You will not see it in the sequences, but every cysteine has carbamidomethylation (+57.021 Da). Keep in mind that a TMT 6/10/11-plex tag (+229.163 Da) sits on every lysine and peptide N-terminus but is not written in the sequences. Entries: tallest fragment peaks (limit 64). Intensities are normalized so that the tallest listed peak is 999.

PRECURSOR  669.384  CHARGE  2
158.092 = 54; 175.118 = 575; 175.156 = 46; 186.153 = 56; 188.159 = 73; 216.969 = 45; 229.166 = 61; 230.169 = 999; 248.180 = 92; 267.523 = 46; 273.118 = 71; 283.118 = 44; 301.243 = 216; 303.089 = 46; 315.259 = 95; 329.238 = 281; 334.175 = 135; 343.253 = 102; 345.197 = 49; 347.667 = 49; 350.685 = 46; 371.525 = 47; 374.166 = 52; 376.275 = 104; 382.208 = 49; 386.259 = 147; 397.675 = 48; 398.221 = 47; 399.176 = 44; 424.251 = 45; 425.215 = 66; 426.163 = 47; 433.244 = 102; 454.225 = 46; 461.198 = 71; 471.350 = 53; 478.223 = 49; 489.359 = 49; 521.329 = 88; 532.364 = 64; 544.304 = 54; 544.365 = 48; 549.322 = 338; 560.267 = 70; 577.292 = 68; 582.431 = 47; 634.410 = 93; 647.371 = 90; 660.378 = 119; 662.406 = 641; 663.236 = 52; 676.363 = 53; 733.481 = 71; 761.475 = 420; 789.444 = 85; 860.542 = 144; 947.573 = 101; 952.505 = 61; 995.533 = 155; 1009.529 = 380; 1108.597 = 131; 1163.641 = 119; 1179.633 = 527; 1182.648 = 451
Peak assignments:
158.09	y1-NH3
175.12	y1
230.17	tag ion
273.12	y2-NH3
301.24	a1
329.24	b1
334.18	int. GYL
374.17	y3-NH3
386.26	b2
433.24	int. GYLV
461.20	y4-NH3
478.22	y4
521.33	a3
549.32	b3
560.27	y5-NH3
577.29	y5
634.41	a4
660.38	precursor-H2O²⁺
662.41	b4
676.36	y6
733.48	a5
761.48	b5
789.44	y7
860.54	b6
947.57	b7
952.51	y8
1009.53	y9
1163.64	b9
Best hit: VGYLVVSTDR
Reliability: 0.99
Also possible: none in contention
Mods: only the fixed ones; Elemental formula: C57[13C]4H101N14[15N]O18; Theoretical neutral mass: 1336.7554 Da; Bond coverage: 8 of 9; Stretches of unproven order: T8-D9

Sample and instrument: The proteins had been digested by trypsin. Instrument | Orbitrap Fusion Lumos.